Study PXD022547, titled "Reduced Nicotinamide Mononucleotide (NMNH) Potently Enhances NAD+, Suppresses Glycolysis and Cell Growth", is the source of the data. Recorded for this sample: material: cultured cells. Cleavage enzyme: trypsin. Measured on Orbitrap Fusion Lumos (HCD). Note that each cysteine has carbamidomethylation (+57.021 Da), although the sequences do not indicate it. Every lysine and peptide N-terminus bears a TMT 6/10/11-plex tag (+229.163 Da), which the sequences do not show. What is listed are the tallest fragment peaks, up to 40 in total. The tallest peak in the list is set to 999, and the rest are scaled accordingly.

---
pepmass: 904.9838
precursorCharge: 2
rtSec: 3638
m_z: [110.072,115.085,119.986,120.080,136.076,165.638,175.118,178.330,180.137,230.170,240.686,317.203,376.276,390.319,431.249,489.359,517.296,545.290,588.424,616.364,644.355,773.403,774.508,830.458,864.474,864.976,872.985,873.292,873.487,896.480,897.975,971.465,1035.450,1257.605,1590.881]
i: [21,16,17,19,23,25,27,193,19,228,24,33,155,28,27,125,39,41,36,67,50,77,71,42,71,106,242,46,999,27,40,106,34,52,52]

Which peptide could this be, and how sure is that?
SNNVEM[+15.9949]DWVLK (near certain, 99%)

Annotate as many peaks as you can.
872.985  precursor-CH4SO++
230.170  tag ion
376.276  y(1)
489.359  y(2)
971.465  b(7)-CH4SO
773.403  b(5)
774.508  y(4)
616.364  a(4)
644.355  b(4)
545.290  b(3)
517.296  a(3)
588.424  y(3)
1035.450  b(7)
317.203  b(1)
896.480  precursor-NH3++
431.249  b(2)